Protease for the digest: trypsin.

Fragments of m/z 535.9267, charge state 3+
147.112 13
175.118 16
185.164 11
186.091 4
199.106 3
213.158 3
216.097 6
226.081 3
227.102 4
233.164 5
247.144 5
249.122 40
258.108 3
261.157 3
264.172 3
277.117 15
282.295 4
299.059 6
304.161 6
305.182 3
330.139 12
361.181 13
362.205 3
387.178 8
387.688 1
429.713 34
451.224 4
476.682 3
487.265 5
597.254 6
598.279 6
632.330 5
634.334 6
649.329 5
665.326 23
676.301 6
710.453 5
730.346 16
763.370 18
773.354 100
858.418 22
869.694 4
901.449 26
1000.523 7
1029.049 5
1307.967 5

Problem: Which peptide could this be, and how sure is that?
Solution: FENSQVKPWEGER
Confidence in the match: 99%

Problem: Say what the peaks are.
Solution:
175.118 y1 +R
304.161 y2 +E
361.181 y3 +G
676.301 y5 +WE
773.354 y6 +P
387.178 y6(2+)
901.449 y7 +K
451.224 y7(2+)
1000.523 y8 +V
665.326 y11(2+) +NSQ
277.117 b2 +FE
330.139 y5-NH3(2+)
249.122 a2
216.097 int SQ

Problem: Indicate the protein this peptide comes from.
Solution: Protein BRASSINAZOLE-RESISTANT 1 (BZR1, Q8S307), residues 304 to 316 (other genes whose proteins hold it: 4).

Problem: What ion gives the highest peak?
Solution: m/z 773.354: y6, the last 6 residues (PWEGER), charge 1+.

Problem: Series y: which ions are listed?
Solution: y1, y2, y3, y5, y6, y7, y8 and y11.

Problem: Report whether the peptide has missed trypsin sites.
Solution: Missed cleavages: none.